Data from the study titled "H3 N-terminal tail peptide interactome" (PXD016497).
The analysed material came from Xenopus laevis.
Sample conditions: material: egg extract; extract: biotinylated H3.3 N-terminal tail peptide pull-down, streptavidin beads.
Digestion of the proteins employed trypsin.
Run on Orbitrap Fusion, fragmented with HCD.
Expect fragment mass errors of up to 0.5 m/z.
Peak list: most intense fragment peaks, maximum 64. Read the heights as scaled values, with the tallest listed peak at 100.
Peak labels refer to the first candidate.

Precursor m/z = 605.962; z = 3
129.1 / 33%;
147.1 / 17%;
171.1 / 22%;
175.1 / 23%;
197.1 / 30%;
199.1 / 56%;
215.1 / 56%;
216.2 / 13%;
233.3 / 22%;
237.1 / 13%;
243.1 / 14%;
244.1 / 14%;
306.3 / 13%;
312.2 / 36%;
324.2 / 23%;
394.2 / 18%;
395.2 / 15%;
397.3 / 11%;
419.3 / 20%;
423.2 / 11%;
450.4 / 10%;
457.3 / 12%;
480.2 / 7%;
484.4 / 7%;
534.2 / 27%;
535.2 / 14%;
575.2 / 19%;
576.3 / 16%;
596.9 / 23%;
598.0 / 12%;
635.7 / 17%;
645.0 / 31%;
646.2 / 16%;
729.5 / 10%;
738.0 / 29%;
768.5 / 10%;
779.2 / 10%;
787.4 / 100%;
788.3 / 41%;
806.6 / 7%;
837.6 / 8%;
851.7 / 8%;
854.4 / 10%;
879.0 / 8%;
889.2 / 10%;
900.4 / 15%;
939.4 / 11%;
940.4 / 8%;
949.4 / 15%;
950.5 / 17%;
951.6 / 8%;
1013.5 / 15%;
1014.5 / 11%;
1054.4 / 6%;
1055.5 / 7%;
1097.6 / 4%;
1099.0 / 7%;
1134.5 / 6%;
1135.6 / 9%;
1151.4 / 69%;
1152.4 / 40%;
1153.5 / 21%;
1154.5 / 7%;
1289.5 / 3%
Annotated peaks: 175.1 = y1, 419.3 = y3, 534.2 = y4, 768.5 = y6, 939.4 = y8, 1054.4 = y9, 1151.4 = y10, 645.0 = y11^2, 738.0 = y13^2, 787.4 = y14^2, 243.1 = b2, 1135.6 = b11, 1134.5 = y10-NH3, 324.2 = b3-H2O, 215.1 = a2, 1152.4 = y10+i
Candidate: EIVSVHPDGNSFDMLR
P(correct): 99%
Close rivals: none
Matched intensity: 40%
From protein: Biotin--protein ligase (hlcs.L, A0A1L8HCG6)
Organism: Xenopus laevis